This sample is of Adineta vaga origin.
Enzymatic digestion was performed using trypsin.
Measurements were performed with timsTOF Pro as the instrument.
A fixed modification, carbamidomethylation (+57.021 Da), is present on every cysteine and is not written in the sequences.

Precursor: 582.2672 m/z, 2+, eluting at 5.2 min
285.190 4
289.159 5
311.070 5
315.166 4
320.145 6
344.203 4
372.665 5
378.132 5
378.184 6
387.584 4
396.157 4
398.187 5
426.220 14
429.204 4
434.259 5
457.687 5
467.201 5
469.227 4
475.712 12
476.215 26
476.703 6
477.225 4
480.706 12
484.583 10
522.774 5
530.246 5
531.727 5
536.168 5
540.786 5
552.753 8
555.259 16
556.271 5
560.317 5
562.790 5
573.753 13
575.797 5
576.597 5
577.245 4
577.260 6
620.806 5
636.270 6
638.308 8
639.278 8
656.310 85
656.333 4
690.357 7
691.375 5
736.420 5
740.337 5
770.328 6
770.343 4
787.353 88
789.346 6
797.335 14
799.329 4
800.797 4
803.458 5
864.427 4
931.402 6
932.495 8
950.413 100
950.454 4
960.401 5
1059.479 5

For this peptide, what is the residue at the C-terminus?
Arginine [R].

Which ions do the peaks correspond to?
289.159 -> y2 +NR | 426.220 -> y3 +H | 555.259 -> y4 +E | 656.310 -> y5 +T | 787.353 -> y6 +M | 950.413 -> y7 +Y | 475.712 -> y7++ | 638.308 -> y5-H2O | 639.278 -> y5-NH3 | 320.145 -> y5-NH3++ | 770.328 -> y6-NH3 | 467.201 -> y7-NH3++ | 573.753 -> parent-NH3++ | 396.157 -> int(YMT)

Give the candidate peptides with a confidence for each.
#1 NVYMTEHNR, probability 0.99

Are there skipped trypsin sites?
No site was missed.

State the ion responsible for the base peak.
m/z 950.413 = y7; the last 7 residues (YMTEHNR), charge 1+.

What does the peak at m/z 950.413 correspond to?
Peak m/z 950.413 -> y7: the last 7 residues (YMTEHNR), charge 1+.